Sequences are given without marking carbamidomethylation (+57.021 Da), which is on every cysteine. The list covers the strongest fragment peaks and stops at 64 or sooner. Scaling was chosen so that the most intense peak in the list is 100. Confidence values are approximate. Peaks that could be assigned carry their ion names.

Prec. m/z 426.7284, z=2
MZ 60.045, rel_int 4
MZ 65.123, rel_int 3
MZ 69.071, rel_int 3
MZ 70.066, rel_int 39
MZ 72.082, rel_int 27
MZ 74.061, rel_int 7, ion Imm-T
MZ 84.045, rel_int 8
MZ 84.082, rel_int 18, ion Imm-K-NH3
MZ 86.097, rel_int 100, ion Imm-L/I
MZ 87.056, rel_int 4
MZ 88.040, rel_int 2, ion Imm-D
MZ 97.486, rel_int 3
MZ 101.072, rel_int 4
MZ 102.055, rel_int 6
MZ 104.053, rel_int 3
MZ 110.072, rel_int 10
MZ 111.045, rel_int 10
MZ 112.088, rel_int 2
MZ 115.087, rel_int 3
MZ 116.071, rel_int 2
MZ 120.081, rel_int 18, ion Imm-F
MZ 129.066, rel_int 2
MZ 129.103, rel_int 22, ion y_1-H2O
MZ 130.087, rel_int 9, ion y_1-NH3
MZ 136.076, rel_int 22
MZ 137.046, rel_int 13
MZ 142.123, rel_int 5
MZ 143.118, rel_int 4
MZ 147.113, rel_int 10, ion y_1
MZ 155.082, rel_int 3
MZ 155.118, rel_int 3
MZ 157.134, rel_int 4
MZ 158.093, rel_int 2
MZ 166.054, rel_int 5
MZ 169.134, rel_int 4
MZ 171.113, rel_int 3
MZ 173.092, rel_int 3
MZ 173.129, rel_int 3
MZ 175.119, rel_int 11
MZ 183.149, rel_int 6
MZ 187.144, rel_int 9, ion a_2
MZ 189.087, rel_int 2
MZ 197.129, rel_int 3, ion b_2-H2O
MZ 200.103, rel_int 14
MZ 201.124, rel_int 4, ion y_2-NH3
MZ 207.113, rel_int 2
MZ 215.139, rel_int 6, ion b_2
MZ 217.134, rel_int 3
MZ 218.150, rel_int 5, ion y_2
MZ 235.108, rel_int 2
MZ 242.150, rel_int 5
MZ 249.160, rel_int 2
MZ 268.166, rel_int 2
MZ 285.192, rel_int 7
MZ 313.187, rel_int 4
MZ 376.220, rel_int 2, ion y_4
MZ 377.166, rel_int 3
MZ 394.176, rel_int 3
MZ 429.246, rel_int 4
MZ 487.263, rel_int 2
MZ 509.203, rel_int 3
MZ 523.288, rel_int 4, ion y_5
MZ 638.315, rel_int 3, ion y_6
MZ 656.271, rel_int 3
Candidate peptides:
1) ITDFGTAK (prob. 0.98)
Mods: none | Elemental formula: C38H61N9O13 | Error: +3.9 ppm | Intensity explained: 44% | Bond coverage: 5 of 7 | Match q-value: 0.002 | Neutral mass: 851.442 Da | Order not shown by the fragments: I1-T2, G5-T6

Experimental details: Sample details: organism: Montipora capitata; material: coral tissue and skeletal matrix. The proteins had been digested by trypsin. The peptide ions were fragmented by HCD; the mass spectrometer was Q Exactive.